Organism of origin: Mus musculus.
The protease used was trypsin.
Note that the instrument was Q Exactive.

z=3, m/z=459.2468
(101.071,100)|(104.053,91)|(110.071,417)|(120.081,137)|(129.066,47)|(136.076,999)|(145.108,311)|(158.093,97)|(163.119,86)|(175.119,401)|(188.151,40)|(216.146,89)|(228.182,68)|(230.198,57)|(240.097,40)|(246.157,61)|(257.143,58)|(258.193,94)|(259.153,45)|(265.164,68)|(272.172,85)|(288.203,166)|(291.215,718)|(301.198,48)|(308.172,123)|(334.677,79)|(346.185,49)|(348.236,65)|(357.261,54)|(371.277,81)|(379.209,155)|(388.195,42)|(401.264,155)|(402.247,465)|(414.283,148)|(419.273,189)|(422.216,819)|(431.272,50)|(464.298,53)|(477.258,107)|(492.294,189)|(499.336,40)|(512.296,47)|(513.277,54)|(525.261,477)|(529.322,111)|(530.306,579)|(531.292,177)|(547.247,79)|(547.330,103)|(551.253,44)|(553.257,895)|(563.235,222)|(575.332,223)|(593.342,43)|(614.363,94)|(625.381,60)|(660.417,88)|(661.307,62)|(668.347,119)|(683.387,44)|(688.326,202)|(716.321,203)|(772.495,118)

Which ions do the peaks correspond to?
ion	m/z
y1 +K[iTRAQ4plex]	291.22
y2 +Q	419.27
y3 +Q	547.33
y4 +L	660.42
b1 +[iTRAQ4plex]-Y	308.17
b2 +N	422.22
b3 +M	553.26
b4 +Y	716.32
y2-H2O	401.26
y2-NH3	402.25
y3-H2O	529.32
y3-NH3	530.31
a3	525.26
a4	688.33
Imm-Q	101.07
Imm-M	104.05
Imm-Y	136.08
cleaved tag	145.11

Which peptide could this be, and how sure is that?
[iTRAQ4plex]-YNMYLQQK[iTRAQ4plex] 99%

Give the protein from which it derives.
Cilia- and flagella-associated protein 184 (Cfap184, Q9CR92), residues 274 to 281; number of other genes with the same peptide: 1.